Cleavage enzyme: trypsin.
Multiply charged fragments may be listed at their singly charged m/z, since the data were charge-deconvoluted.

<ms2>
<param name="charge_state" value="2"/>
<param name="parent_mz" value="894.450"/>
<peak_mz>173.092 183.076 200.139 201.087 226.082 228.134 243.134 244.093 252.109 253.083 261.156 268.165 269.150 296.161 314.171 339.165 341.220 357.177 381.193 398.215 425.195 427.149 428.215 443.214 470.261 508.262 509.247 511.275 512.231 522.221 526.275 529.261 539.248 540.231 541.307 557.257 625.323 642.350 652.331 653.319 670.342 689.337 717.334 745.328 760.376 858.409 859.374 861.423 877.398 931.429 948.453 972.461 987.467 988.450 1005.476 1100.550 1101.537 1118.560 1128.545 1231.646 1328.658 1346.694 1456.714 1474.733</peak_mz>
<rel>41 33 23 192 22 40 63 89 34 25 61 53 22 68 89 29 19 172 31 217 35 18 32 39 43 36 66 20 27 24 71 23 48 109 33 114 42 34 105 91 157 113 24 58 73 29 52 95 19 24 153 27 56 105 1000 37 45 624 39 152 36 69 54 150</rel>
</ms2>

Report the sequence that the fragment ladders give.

The precursor has m/z 894.450 and charge 2+, which gives a neutral mass of 1786.885 Da.

From a start of water plus a proton (19.018), the y ions read from the C-terminal end:
y2 261.156: +242.138 = a gap (could be E + L/I, or K + N, in either order)
y3 398.215: +137.059 = H
y4 526.275: +128.060 = Q
y5 689.337: +163.062 = Y
y6 760.376: +71.039 = A
y7 861.423: +101.047 = T
y8 948.453: +87.030 = S
y9 1005.476: +57.023 = G
y10 1118.560: +113.084 = L/I
y11 1231.646: +113.086 = L/I
y13 1474.733: +243.087 = a gap (could be D + Q, or E + N, or G + W, in either order)
From the final y ion to the full peptide (MH+): 313.16 = a stretch of undetermined residues

Start at 1.007 (a proton) and follow the b series from the N-terminus:
b2 201.087: +200.080 = a gap (could be A + E, in either order)
b3 314.171: +113.084 = L/I
b4 443.214: +129.043 = E
b5 557.257: +114.043 = N
b6 670.342: +113.085 = L/I

Together the steps give [gap 200.080]LENLLGSTAYQH[gap 242.138], with each open stretch written as its mass. L stands for leucine or isoleucine, which have the same mass.

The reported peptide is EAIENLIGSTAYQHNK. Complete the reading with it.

EA accounts for the 200.080 gap (calc. 200.080).
NK accounts for the 242.138 gap (calc. 242.138).
Peptide mass: 1786.885 Da (calculated).

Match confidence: high, 99%
Assigned peaks: 173.092: a_2+, 183.076: b_2-H2O+, 200.139: internal NL-CO, 201.087: b_2+, 226.082: internal EN-H2O, 228.134: internal NL, 243.134: internal IE, 244.093: internal EN, 252.109: internal HN, 261.156: y_2+, 296.161: b_3-H2O+, 314.171: b_3+, 339.165: internal IEN-H2O, 341.220: internal NLI, 357.177: internal IEN, 381.193: y_3-NH3+, 398.215: y_3+, 428.215: internal AIEN, 443.214: b_4+, 470.261: internal IENL, 508.262: y_4-H2O+, 509.247: y_4-NH3+, 526.275: y_4+, 529.261: a_5+, 539.248: b_5-H2O+, 540.231: b_5-NH3+, 557.257: b_5+, 642.350: a_6+, 652.331: b_6-H2O+, 653.319: b_6-NH3+, 670.342: b_6+, 689.337: y_5+, 760.376: y_6+, 861.423: y_7+, 931.429: y_8-NH3+, 948.453: y_8+, 987.467: y_9-H2O+, 988.450: y_9-NH3+, 1005.476: y_9+, 1100.550: y_10-H2O+, 1101.537: y_10-NH3+, 1118.560: y_10+, 1231.646: y_11+, 1328.658: y_12-NH3+, 1456.714: y_13-H2O+, 1474.733: y_13+